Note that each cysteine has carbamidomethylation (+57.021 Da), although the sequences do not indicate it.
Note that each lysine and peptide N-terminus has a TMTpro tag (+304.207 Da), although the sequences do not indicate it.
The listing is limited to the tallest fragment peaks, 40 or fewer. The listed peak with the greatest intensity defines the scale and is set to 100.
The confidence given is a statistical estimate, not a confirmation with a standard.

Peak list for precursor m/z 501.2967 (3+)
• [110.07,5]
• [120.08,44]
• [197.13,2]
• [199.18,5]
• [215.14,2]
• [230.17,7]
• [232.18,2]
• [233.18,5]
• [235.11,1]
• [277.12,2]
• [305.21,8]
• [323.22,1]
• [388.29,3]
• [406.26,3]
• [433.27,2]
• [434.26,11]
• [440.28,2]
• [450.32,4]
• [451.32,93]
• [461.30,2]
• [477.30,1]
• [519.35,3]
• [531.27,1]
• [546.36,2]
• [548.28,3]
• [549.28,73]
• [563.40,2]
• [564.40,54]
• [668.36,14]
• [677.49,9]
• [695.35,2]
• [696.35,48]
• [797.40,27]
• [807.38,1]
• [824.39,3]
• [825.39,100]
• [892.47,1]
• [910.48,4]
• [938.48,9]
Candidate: EDFEILK
Est. probability: 50%
Other candidates: EDFEIIK 50%
Leucine and isoleucine cannot be told apart here.
Peak labels (first sequence):
  120.08 immonium F
  277.12 internal-FE
  305.21 intact tag
  406.26 a1
  434.26 b1
  451.32 y1
  477.30 y5²⁺
  531.27 b2-H2O
  549.28 b2
  564.40 y2
  668.36 a3
  677.49 y3
  696.35 b3
  797.40 a4
  807.38 b4-H2O
  825.39 b4
  910.48 a5
  938.48 b5

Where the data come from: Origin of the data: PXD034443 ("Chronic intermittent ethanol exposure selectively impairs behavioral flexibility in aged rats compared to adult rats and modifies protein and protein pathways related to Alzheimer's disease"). The analysed material came from Rattus norvegicus. Conditions of this sample: material: hippocampus; time: aged (70 weeks old at start); tmt mix: ethanol gavage and water gavage rats; fraction: 20. Digestion of the proteins employed trypsin. Spectra from Q Exactive HF.